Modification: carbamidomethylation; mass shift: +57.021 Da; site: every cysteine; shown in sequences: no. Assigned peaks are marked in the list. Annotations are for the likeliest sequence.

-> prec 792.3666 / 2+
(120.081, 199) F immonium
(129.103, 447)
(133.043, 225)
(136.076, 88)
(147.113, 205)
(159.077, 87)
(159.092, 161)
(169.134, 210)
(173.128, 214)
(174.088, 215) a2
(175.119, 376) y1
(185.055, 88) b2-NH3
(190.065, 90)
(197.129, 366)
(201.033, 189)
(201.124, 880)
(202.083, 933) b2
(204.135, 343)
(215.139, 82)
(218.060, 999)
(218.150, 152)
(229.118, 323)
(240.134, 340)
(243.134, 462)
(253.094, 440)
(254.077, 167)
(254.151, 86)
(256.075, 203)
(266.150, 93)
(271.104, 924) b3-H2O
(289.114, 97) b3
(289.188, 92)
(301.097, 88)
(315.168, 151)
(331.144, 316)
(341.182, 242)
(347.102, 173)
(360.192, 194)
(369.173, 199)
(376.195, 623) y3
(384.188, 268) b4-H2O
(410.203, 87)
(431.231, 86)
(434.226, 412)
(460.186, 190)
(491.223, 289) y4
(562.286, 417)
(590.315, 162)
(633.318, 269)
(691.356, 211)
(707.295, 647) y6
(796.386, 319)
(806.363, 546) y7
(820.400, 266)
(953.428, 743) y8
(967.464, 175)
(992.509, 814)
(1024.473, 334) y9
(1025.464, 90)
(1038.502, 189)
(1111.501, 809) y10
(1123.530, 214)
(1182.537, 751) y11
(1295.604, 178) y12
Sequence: NSSLASAFVSEDSNR
Match probability: 99%
Alternatives: nothing close
Mods: none; Precursor mass error: -2.3 ppm; Matched intensity: 40%; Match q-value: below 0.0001; Source protein: Spindle poison sensitivity protein Scp3 (NCU05007, Q7RWD0); Observed mass: 1582.719 Da; Order not shown by the fragments: N1-S2, S10-E11, S13-N14

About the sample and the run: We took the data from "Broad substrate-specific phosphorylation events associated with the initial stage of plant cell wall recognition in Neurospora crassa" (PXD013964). Origin (species): Neurospora crassa. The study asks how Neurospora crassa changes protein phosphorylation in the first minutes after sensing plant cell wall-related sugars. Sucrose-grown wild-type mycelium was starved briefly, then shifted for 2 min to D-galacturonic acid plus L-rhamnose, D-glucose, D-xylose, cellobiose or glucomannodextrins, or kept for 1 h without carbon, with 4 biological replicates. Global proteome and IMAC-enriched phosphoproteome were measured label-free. Experimental condition: strain: FGSC 2489; genotype: wild type; medium: Vogel's salts, pre-grown on 2% sucrose; treatment: D-xylose; dose: 2 mM; time: 2 minute. The peptides result from digestion with trypsin. The mass spectrometer was Q Exactive.